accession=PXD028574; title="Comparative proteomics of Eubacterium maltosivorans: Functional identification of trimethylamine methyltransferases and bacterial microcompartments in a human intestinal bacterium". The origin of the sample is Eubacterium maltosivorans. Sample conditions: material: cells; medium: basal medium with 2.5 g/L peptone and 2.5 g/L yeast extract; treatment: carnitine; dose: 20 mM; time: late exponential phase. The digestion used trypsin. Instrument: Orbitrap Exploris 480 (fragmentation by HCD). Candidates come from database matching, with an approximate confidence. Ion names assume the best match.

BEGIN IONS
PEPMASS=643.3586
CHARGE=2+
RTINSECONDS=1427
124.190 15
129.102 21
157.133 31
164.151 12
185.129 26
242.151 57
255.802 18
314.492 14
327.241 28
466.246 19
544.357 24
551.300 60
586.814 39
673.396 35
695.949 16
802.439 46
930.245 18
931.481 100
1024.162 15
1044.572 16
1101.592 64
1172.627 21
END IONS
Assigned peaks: 544.357 y(5)+, 673.396 y(6)+, 802.439 y(7)+, 931.481 y(8)+, 466.246 y(8)++, 1044.572 y(9)+, 1101.592 y(10)+, 551.300 y(10)++, 1172.627 y(11)+, 586.814 y(11)++, 185.129 b(2)+, 242.151 b(3)+, 157.133 a(2)+
Call: IAGIEEEGLKAR
P(correct): 99%
Mods: none
Formula: C55H96N16O19
Cleavages seen: 7 of 11
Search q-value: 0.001
Protein: Propanediol dehydratase medium subunit PduD (pduD, A0A4P9C8G2)
Location: 90-101
Organism: Eubacterium maltosivorans
Measured neutral mass: 1284.703 Da